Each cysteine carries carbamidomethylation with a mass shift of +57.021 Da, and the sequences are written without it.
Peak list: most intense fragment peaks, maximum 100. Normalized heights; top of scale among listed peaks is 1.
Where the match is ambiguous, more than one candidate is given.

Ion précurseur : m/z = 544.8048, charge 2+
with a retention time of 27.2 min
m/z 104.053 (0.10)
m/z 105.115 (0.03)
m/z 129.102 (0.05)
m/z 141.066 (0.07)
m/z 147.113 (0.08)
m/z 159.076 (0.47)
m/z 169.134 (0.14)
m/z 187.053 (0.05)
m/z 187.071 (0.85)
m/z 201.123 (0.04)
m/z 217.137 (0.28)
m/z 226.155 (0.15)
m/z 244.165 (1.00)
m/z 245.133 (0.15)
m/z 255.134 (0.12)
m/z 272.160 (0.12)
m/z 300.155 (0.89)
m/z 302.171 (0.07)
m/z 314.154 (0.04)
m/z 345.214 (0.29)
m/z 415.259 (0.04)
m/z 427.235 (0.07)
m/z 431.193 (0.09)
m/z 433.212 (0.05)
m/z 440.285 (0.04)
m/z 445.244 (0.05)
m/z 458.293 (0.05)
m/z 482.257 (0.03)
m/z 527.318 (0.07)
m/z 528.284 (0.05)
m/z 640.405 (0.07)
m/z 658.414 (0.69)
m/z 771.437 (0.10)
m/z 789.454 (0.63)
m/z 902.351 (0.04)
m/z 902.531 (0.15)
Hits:
#1 DALMISLTPK [99%]
Modifications: none
Monoisotopic mass: 1087.5947 Da
Precursor error: +0.3 ppm
Matched intensity: 90%
Cleavages seen: 7 of 9
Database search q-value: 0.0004
Order not shown by the fragments: D1-A2, I5-S6
Annotated peaks:
- 104.053: Imm-M
- 129.102: y1-H2O
- 147.113: y1
- 159.076: a2
- 187.071: b2
- 201.123: int IS
- 217.137: int LM-CO
- 226.155: y2-H2O
- 244.165: y2
- 245.133: int LM
- 272.160: a3
- 300.155: b3
- 302.171: int SLT
- 345.214: y3
- 431.193: b4
- 440.285: y4-H2O
- 445.244: int LMIS
- 458.293: y4
- 527.318: y5-H2O
- 640.405: y6-H2O
- 658.414: y6
- 771.437: y7-H2O
- 789.454: y7
- 902.531: y8

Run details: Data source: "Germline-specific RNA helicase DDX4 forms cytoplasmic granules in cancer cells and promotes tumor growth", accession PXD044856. The origin of the sample is Homo sapiens. Digest: trypsin. Spectra were recorded on LTQ Orbitrap Elite using HCD fragmentation.